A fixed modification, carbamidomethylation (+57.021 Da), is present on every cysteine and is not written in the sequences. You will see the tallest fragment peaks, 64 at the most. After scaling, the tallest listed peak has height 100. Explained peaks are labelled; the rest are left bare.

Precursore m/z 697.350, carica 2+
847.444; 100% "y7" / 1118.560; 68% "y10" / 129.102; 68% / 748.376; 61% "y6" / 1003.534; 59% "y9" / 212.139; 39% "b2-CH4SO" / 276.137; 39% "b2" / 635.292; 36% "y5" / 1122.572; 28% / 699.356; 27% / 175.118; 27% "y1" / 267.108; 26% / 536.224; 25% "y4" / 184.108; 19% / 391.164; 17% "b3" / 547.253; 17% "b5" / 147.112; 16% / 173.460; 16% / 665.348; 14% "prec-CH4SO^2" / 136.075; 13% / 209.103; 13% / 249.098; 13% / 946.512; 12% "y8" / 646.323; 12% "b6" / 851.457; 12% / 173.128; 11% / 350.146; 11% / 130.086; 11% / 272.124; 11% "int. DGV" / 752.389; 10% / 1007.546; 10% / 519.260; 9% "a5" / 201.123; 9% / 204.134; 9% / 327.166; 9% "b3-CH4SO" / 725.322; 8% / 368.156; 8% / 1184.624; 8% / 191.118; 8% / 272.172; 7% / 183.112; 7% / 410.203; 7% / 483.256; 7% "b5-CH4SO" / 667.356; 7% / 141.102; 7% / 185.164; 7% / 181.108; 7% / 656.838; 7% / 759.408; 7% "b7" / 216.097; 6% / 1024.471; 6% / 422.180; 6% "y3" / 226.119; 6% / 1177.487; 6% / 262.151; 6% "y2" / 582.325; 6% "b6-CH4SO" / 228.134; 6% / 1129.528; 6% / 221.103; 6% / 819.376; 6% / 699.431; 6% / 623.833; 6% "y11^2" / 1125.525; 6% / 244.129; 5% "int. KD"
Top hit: M(ox)KDGVVIVNCSR
ID confidence: secure, 99%
Competing matches: none in contention
Formula: C56H100N18O19S2
Monoisotopic mass: 1392.6854 Da
Share of listed intensity explained: 56%
Backbone bonds with an ion: 11 of 11
Residues the ladder does not order: none

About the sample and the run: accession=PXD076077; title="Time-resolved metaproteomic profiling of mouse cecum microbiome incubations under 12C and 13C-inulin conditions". The proteins had been digested by trypsin. Fragmentation by HCD; spectra measured on Orbitrap Fusion.